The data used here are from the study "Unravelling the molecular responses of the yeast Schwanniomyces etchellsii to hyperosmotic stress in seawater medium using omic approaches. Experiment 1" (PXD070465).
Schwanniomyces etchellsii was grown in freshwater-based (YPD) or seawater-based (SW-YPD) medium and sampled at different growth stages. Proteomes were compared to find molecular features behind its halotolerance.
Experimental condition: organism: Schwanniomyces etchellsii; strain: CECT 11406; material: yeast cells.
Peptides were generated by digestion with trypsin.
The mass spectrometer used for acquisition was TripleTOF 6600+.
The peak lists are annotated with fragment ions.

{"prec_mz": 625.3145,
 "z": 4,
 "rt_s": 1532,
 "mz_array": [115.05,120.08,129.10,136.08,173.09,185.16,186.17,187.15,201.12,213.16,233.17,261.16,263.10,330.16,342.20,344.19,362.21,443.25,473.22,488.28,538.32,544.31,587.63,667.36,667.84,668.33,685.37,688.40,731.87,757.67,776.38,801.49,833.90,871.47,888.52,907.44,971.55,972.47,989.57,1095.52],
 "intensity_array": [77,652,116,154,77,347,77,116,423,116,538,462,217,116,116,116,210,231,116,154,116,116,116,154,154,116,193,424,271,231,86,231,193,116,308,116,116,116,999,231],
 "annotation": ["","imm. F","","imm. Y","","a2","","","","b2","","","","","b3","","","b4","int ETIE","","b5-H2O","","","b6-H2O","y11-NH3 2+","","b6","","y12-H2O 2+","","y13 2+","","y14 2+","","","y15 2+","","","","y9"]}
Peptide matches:
1) VLETIEFDAEQKPGPYEYKEI, 90%
Formula: C115H172N24O38; Mass error: +1.0 ppm; Share of listed intensity explained: 37%; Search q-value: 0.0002; Residues whose order the peaks leave open: V1-L2, I5-E6, A9-K12, P13-I21